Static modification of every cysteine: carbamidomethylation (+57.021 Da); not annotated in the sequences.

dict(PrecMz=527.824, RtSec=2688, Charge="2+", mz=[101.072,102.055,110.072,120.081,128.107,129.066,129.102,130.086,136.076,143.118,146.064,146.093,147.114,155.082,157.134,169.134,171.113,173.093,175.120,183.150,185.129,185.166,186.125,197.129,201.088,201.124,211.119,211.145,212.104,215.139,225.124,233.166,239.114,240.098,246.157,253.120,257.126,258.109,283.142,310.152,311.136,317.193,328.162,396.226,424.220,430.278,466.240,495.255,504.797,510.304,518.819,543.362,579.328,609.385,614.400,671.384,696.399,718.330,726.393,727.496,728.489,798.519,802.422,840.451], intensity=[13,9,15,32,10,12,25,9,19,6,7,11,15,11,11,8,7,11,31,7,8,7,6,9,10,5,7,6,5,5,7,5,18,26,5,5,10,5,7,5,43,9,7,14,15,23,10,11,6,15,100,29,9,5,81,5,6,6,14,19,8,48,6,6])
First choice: QQAIAIIAAR, probability 0.99
Formula: C46H83N15O13
Calculated mass: 1053.6295 Da
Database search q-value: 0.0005
Precursor neutral mass: 1053.633 Da
Stretches of unproven order: none
Ions assigned:
- a1, 101.072
- internal-AI-CO, 157.134
- y1, 175.120
- internal-AI, 185.129
- b2-H2O, 239.114
- b2-NH3, 240.098
- y2, 246.157
- b2, 257.126
- b3-H2O, 310.152
- b3-NH3, 311.136
- y3, 317.193
- b3, 328.162
- b4-NH3, 424.220
- y4, 430.278
- b5-NH3, 495.255
- parent-H2O^2, 518.819
- y5, 543.362
- y6, 614.400
- y7, 727.496
- y8, 798.519

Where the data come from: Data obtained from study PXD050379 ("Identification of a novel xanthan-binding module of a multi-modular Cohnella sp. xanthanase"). Sampled organism(s): Cohnella sp. Recorded for this sample: strain: 56 VKM B-36720; genome: JAZDQE000000000; material: culture supernatant (secretome); extract: in-gel tryptic digest. The digest was prepared with trypsin. Acquisition details: instrument Q Exactive HF, fragmentation HCD.